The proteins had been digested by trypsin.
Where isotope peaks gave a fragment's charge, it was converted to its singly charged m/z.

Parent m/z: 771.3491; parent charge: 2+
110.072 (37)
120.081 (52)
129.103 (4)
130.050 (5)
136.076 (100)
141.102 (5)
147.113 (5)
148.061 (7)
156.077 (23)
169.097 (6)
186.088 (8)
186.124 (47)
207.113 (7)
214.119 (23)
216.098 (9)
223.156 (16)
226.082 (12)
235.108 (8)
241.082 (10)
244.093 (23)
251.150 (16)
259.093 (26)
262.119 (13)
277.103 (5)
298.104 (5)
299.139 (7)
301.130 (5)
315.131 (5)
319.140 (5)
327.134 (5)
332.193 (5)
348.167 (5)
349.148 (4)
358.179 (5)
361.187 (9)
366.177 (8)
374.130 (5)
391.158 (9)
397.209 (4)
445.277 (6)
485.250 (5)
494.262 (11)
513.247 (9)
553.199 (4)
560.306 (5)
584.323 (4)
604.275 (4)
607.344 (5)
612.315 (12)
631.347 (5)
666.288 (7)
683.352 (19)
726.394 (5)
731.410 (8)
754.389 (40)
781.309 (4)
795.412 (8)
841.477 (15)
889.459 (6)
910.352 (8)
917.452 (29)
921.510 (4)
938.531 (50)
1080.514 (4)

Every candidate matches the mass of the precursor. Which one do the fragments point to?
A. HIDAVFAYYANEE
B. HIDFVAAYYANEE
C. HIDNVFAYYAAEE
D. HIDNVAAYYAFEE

B - HIDFVAAYYANEE. Matched ions (b and y): 8 for A, 10 for B, 4 for C and 5 for D.

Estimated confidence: 0.99
Peak annotations: 110.072 -> immonium H, 120.081 -> immonium F, 130.050 -> y1-H2O, 136.076 -> immonium Y, 148.061 -> y1, 186.088 -> internal AN, 207.113 -> internal AY-CO, 216.098 -> internal NE-CO, 223.156 -> a2, 226.082 -> internal NE-H2O, 235.108 -> internal AY, 244.093 -> internal NE, 251.150 -> b2, 259.093 -> y2-H2O, 277.103 -> y2, 299.139 -> internal YY-CO, 315.131 -> internal ANE, 327.134 -> internal YY, 348.167 -> b3-H2O, 349.148 -> internal YAN, 366.177 -> b3, 485.250 -> a4, 513.247 -> b4, 584.323 -> a5, 612.315 -> b5, 683.352 -> b6, 726.394 -> a7, 754.389 -> b7, 889.459 -> a8, 917.452 -> b8, 1080.514 -> b9